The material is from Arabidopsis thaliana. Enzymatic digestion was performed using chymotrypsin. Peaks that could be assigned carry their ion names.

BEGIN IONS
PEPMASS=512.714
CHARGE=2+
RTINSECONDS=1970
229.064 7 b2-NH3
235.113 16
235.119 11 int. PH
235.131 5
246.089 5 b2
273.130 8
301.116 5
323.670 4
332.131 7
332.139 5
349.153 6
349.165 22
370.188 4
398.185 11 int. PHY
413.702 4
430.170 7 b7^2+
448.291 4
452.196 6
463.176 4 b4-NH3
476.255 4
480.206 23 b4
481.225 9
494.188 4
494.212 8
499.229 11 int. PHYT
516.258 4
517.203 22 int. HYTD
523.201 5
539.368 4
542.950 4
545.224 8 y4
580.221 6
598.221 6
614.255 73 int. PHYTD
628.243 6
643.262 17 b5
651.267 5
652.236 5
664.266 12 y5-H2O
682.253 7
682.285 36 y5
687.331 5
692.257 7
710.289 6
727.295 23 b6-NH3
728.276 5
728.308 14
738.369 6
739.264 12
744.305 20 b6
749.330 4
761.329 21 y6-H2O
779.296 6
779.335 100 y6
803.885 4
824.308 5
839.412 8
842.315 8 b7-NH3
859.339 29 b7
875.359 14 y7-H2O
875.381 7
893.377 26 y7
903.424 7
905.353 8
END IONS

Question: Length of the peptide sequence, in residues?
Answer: 8 amino acid residues.

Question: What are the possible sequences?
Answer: MNPHYTDF
ID confidence: 0.99
Not ruled out: nothing close

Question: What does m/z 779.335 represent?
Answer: The peak at m/z 779.335 belongs to y6, i.e. the last 6 residues (PHYTDF), charge 1+.